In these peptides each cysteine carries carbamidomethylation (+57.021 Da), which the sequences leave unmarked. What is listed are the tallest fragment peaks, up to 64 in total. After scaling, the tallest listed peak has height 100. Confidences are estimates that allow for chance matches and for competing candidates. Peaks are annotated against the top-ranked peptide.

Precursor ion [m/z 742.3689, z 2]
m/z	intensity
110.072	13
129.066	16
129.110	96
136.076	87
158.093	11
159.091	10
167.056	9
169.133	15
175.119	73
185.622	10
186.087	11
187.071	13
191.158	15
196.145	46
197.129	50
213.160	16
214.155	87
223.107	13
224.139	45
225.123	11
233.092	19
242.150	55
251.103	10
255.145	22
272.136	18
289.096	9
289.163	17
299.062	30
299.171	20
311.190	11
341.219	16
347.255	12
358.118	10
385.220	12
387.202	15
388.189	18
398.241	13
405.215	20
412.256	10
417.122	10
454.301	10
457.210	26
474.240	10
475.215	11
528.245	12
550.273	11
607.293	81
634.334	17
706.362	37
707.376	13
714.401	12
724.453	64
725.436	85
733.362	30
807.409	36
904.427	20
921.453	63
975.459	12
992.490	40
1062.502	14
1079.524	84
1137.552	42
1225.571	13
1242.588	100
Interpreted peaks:
175.12 → y1
289.16 → y2
550.27 → y4
607.29 → y5
706.36 → y6
807.41 → y7
921.45 → y8
992.49 → y9
1079.52 → y10
1242.59 → y11
242.15 → b2
405.22 → b3
158.09 → y1-NH3
272.14 → y2-NH3
904.43 → y8-NH3
975.46 → y9-NH3
1062.50 → y10-NH3
224.14 → b2-H2O
225.12 → b2-NH3
387.20 → b3-H2O
388.19 → b3-NH3
475.22 → b4-NH3
214.16 → a2
733.36 → prec-H2O++
186.09 → internal AN
223.11 → internal YS-CO
233.09 → internal YS-H2O
251.10 → internal YS
136.08 → immonium Y
Putative peptide: QLYSANTVGNFNR
Posterior probability: 99%
Mods: none
Calculated mass: 1482.7215 Da
Precursor error: +1.1 ppm
Bond coverage: 10 of 12

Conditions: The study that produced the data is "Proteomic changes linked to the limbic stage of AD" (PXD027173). Organism: Homo sapiens. Sample conditions: material: brain tissue, entorhinal cortex; clinical group: Alzheimer's disease (Braak stage III-IV); extract: NAS-d3 chemical acetylation, unenriched peptides (global proteome and acetylome). Peptides were generated by digestion with trypsin. The instrument was Q Exactive HF, and the fragmentation method was HCD.